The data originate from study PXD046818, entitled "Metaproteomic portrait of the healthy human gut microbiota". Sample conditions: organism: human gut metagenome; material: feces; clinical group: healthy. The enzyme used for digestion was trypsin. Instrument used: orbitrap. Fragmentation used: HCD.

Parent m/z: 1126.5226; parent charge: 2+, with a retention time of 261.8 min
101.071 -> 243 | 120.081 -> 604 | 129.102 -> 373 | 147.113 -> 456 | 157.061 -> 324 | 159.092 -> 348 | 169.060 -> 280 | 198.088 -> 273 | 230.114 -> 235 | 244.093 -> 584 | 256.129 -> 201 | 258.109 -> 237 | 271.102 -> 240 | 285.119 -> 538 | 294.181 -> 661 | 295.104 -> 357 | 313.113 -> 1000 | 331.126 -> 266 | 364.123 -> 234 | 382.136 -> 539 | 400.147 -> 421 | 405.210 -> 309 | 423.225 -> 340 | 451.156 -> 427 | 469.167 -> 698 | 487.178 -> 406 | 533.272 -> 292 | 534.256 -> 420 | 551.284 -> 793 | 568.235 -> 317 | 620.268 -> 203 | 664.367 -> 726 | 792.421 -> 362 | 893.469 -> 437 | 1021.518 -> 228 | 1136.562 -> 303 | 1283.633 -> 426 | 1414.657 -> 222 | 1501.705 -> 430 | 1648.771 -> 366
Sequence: EGGSSSVFSMFDQTQIQEFK - secure, 99%
Theoretical neutral mass: 2251.0103 Da
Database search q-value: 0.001
Measured neutral mass: 2251.031 Da
Residues whose order the peaks leave open: E1-G3, S5-V7
Interpreted peaks:
101.071 -> 243 immonium Q | 120.081 -> 604 immonium F | 129.102 -> 373 y1-H2O | 147.113 -> 456 y1 | 157.061 -> 324 n/a | 159.092 -> 348 n/a | 169.060 -> 280 b2-H2O | 198.088 -> 273 n/a | 230.114 -> 235 internal QT | 244.093 -> 584 b3 | 256.129 -> 201 n/a | 258.109 -> 237 internal QE | 271.102 -> 240 n/a | 285.119 -> 538 n/a | 294.181 -> 661 y2 | 295.104 -> 357 n/a | 313.113 -> 1000 b4-H2O | 331.126 -> 266 b4 | 364.123 -> 234 n/a | 382.136 -> 539 n/a | 400.147 -> 421 b5-H2O | 405.210 -> 309 y3-H2O | 423.225 -> 340 y3 | 451.156 -> 427 n/a | 469.167 -> 698 n/a | 487.178 -> 406 b6-H2O | 533.272 -> 292 y4-H2O | 534.256 -> 420 y4-NH3 | 551.284 -> 793 y4 | 568.235 -> 317 n/a | 620.268 -> 203 n/a | 664.367 -> 726 y5 | 792.421 -> 362 y6 | 893.469 -> 437 y7 | 1021.518 -> 228 y8 | 1136.562 -> 303 y9 | 1283.633 -> 426 y10 | 1414.657 -> 222 y11 | 1501.705 -> 430 y12 | 1648.771 -> 366 y13